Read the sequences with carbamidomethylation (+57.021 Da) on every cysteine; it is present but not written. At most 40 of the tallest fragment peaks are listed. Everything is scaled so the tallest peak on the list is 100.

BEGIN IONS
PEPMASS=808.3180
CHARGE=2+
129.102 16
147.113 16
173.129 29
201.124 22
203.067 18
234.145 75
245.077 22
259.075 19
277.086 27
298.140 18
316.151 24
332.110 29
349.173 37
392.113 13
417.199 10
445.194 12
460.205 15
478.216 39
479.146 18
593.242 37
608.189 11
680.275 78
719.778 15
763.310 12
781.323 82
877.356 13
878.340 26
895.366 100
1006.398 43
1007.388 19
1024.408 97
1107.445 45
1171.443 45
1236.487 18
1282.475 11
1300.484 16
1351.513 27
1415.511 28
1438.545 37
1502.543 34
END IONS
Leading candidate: ISDEM[Oxidation]ENTSDEDSK (0.99)
Modifications: oxidation on M5
Elemental formula: C61H98N16O33S
Calculated mass: 1614.6203 Da
Precursor error: +0.7 ppm
Intensity explained: 95%
Cleavages seen: 13 of 13
Observed mass: 1614.621 Da
Stretches of unproven order: none
Fragment annotation: y1-18 (129.102); y1 (147.113); a2 (173.129); b2 (201.124); int SD (203.067); y2 (234.145); int DE (245.077); int EM[Oxidation]-18 (259.075); int EM[Oxidation] (277.086); b3-18 (298.140); b3 (316.151); int SDE (332.110); y3 (349.173); int DEM[Oxidation] (392.113); a4 (417.199); b4 (445.194); y4-18 (460.205); y4 (478.216); int SDEM[Oxidation] (479.146); y5 (593.242); y6 (680.275); y7-18 (763.310); y7 (781.323); y8-18 (877.356); y8-17 (878.340); y8 (895.366); y9-17 (1007.388); y9 (1024.408); y10-64 (1107.445); y10 (1171.443); y11-64 (1236.487); y11-18 (1282.475); y11 (1300.484); y12-64 (1351.513); y12 (1415.511); y13-64 (1438.545); y13 (1502.543)

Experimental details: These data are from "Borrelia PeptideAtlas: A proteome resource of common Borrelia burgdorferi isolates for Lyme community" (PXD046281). Organism(s): Borreliella burgdorferi. Conditions of this sample: run type: fraction series; strain: B31-5A4; extract: total proteome, high pH reversed-phase fractionation; fraction: fraction 3.